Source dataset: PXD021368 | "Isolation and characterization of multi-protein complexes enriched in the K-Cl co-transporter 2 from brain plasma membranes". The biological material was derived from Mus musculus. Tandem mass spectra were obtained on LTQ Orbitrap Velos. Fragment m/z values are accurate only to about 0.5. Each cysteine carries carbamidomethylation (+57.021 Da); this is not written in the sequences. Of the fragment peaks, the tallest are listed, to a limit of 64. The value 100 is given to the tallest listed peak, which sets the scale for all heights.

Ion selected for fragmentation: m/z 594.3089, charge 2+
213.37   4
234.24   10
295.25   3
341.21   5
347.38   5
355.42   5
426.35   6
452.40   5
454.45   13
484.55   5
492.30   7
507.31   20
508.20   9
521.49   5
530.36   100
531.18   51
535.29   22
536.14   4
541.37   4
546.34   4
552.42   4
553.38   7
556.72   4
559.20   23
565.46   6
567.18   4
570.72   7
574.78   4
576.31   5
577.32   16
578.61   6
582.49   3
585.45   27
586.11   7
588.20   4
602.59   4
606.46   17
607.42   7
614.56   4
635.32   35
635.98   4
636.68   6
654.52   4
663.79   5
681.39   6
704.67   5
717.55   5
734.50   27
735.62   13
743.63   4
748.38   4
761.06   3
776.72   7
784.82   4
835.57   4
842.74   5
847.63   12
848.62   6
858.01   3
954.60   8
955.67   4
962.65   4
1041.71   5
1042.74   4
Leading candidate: AGPDLQVCLSK, 0.99
Intensity explained: 53%
Source protein: Glypican-5 (Gpc5, Q8CAL5)
Position in protein: 54-64
Organism: Mus musculus
Precursor neutral mass: 1186.603 Da
Peak assignments:
- 234.24: y2
- 341.21: b4
- 347.38: y3
- 426.35: a5
- 454.45: b5
- 507.31: y4
- 508.20: y4 isotope
- 530.36: y9(2+)
- 559.20: y10(2+)
- 565.46: b6-NH3
- 582.49: b6
- 585.45: parent-H2O(2+)
- 606.46: y5
- 607.42: y5 isotope
- 681.39: b7
- 717.55: y6-NH3
- 734.50: y6
- 735.62: y6 isotope
- 847.63: y7
- 848.62: y7 isotope
- 954.60: b9
- 955.67: b9 isotope
- 962.65: y8